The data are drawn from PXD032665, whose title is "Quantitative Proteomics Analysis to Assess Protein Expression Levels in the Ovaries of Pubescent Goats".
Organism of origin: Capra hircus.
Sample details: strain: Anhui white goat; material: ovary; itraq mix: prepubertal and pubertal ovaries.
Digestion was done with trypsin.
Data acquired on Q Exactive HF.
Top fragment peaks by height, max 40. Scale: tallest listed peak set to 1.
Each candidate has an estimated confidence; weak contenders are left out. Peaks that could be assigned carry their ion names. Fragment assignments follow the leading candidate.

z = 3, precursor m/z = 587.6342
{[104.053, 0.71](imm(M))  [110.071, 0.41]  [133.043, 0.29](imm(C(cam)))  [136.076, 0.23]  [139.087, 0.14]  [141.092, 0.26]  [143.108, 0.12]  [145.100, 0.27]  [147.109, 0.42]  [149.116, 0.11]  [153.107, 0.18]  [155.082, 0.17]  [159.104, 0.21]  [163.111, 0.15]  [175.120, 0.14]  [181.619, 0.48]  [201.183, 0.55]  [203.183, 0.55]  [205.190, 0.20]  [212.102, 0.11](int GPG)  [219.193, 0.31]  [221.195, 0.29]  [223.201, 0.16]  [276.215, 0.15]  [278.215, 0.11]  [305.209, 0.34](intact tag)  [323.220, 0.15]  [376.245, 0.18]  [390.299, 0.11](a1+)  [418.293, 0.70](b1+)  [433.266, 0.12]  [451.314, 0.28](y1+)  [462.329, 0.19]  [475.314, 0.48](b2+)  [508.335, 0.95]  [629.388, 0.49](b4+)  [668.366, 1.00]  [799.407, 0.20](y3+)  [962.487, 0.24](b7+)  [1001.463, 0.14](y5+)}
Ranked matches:
1) (+304.21)-LGPGMSDM(+57.02)C(+57.02)K(+304.21), 0.90
Modified residues: an iTRAQ 8-plex tag on the N-terminus, carbamidomethylation on M8, carbamidomethylation on C9 and an iTRAQ 8-plex tag on K10; Formula: C59[13C]14H125N19[15N]2O22S3; Monoisotopic mass: 1759.8881 Da; Intensity explained: 33%; Bonds covered: 6 of 9; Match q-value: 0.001; Order taken from the database: P3-G4, S6-D7, M8-C9